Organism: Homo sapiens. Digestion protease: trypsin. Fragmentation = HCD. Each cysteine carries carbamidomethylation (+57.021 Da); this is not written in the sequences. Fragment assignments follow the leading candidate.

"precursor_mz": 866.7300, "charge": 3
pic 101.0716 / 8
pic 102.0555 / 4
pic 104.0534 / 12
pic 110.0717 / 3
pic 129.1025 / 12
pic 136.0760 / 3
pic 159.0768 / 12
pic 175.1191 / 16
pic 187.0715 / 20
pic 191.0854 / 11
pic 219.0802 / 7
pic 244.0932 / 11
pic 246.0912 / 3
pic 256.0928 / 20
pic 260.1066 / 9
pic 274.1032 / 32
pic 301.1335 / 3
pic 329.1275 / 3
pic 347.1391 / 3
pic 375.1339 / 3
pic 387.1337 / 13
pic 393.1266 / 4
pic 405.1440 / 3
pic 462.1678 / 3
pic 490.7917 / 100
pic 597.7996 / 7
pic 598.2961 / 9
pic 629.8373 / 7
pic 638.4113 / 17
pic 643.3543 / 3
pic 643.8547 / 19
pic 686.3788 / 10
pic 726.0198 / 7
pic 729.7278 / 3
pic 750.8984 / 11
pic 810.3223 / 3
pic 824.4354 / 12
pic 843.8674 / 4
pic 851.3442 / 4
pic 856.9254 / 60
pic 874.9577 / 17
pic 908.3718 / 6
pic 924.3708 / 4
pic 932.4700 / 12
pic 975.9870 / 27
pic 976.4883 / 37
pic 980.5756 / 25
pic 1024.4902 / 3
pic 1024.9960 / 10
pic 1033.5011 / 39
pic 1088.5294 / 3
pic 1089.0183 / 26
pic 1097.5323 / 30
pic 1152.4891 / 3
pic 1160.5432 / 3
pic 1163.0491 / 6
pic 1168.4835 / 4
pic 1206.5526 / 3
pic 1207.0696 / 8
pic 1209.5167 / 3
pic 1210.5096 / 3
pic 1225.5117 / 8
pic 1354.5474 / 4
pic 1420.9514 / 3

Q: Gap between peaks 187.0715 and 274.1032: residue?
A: The interval measures 87.0317 and matches serine (S), residue mass 87.0320.

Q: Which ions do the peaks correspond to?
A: 175.1191 is y1 +R | 980.5756 is y8 | 490.7917 is y8^2 | 629.8373 is y10^2 +YD | 686.3788 is y11^2 +I | 750.8984 is y12^2 +E | 824.4354 is y13^2 +F | 874.9577 is y14^2 +T | 932.4700 is y15^2 +D | 975.9870 is y16^2 +S | 1033.5011 is y17^2 +D | 1097.5323 is y18^2 +Q | 1163.0491 is y19^2 +M | 187.0715 is b2 +DA | 274.1032 is b3 +S | 405.1440 is b4 +M | 1024.4902 is y17-H2O^2 | 1024.9960 is y17-NH3^2 | 1088.5294 is y18-H2O^2 | 1089.0183 is y18-NH3^2 | 256.0928 is b3-H2O | 387.1337 is b4-H2O | 159.0768 is a2 | 191.0854 is internal SM-CO | 219.0802 is internal SM | 244.0932 is internal QD | 260.1066 is internal MQ | 329.1275 is internal SMQ-H2O | 347.1391 is internal SMQ | 375.1339 is internal MQD | 462.1678 is internal SMQD | 101.0716 is Q immonium | 102.0555 is E immonium | 104.0534 is M immonium | 136.0760 is Y immonium | 976.4883 is y16^2 13C

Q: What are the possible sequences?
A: DASMQDSDTFEIYDPRNPVNKR
Reliability: 90%
Other possibilities: none found

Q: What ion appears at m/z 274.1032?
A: The annotation at m/z 274.1032 is b3, which stands for the first 3 residues (DAS), charge 1+.

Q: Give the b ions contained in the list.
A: b2, b3 and b4.

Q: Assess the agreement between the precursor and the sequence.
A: The m/z should be 866.7345 in theory, so the error is -5.2 ppm.

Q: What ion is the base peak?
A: Identity of m/z 490.7917: y8^2 - the last 8 residues (PRNPVNKR), charge 2+.